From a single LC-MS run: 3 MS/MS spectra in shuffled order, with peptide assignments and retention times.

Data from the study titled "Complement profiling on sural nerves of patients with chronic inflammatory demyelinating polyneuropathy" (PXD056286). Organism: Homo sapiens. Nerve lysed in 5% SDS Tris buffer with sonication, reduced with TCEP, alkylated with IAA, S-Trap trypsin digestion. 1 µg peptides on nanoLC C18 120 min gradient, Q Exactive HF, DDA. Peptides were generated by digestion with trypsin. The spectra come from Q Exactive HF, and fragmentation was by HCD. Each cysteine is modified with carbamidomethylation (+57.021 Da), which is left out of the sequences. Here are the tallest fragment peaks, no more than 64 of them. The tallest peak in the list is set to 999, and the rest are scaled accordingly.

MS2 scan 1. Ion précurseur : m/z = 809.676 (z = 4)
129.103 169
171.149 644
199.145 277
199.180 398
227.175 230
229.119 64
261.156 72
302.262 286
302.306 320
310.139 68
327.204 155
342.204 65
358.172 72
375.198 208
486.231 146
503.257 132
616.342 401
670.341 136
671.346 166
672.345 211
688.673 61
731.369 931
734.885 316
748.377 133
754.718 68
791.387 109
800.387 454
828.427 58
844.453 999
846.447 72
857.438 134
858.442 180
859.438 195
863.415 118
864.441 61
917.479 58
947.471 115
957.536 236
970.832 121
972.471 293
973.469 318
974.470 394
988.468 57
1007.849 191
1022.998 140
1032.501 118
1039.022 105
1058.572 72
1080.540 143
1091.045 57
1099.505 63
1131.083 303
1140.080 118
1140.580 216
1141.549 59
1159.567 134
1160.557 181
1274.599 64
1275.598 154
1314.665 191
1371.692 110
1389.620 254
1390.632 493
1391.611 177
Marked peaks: 261.156 = y2 +NK, 375.198 = y3 +N, 503.257 = y4 +Q, 616.342 = y5 +L, 731.369 = y6 +D, 844.453 = y7 +L, 957.536 = y8 +L, 1058.572 = y9 +T, 1371.692 = y12 +PDT, 734.885 = y13^2+ +P, 199.145 = b2 +VV, 327.204 = b3 +Q, 972.471 = b9, 1314.665 = b12 +DKV, 1039.022 = b19^2+, 1140.080 = b21^2+ +TT, 129.103 = y1-H2O, 358.172 = y3-NH3, 486.231 = y4-NH3, 1080.540 = b20-H2O^2+, 1131.083 = b21-H2O^2+, 171.149 = a2, 199.180 = int. LL-CO, 227.175 = int. LL, 229.119 = int. DL, 310.139 = int. PPD, 342.204 = int. LLD, 973.469 = b9 isotope, 1140.580 = b21^2+ isotope
Best hit: VVQCSDLGLDKVPKDLPPDTTLLDLQNNK
How sure: 99%
Elution time: 68.2 minutes

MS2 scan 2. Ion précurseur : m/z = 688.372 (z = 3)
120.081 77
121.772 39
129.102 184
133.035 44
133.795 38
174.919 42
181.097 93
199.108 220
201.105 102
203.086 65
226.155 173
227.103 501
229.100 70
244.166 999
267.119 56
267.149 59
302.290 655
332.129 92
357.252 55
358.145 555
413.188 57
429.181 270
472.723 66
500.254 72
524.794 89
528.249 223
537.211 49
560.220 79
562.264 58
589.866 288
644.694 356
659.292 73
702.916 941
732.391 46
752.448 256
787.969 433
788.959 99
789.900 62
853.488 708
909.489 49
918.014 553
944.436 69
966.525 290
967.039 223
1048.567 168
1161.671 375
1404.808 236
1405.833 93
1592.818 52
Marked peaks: 244.166 = y2 +PK, 357.252 = y3 +L, 589.866 = y10^2+, 1404.808 = y12 +PE, 702.916 = y12^2+, 752.448 = y13^2+ +V, 787.969 = y14^2+ +A, 853.488 = y15^2+ +M, 918.014 = y16^2+ +E, 966.525 = y17^2+ +P, 644.694 = y17^3+, 229.100 = b2 +MP, 358.145 = b3 +E, 560.220 = b5 +MA, 659.292 = b6 +V, 789.900 = b14^2+, 129.102 = y1-H2O, 226.155 = y2-H2O, 909.489 = y16-NH3^2+, 562.264 = b10-NH3^2+, 201.105 = a2, 199.108 = int. PE-CO, 203.086 = int. MA, 227.103 = int. PE, 332.129 = int. EMA, 429.181 = int. PEMA, 528.249 = int. PEMAV
Best hit: MPEMAVPEVRLPEVQLPK
How sure: 99%
Elution time: 74.7 minutes

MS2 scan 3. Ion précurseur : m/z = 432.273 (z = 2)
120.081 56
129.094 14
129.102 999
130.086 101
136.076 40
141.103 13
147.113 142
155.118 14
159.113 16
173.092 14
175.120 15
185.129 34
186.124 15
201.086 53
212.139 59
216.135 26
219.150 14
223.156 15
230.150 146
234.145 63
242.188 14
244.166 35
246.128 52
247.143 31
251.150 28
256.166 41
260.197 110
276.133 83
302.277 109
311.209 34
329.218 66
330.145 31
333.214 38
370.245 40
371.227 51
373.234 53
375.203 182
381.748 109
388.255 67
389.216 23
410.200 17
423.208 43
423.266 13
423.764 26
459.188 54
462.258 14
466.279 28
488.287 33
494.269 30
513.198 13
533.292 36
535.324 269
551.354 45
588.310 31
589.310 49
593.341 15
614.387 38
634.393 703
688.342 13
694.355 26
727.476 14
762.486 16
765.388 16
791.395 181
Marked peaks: 147.113 = y1 +K, 260.197 = y2 +L, 388.255 = y3 +Q, 535.324 = y4 +F, 634.393 = y5 +V, 762.486 = y6 +K, 381.748 = y6^2+, 230.150 = b2 +TK, 329.218 = b3 +V, 129.102 = y1-H2O, 130.086 = y1-NH3, 242.188 = y2-H2O, 370.245 = y3-H2O, 371.227 = y3-NH3, 373.234 = y6-NH3^2+, 212.139 = b2-H2O, 311.209 = b3-H2O, 423.266 = precursor-H2O^2+, 219.150 = int. VF-CO, 247.143 = int. VF, 276.133 = int. FQ, 375.203 = int. VFQ, 389.216 = int. FQL, 488.287 = int. VFQL, 120.081 = imm F
Best hit: TKVFQLK
How sure: 99%
Elution time: 11.2 minutes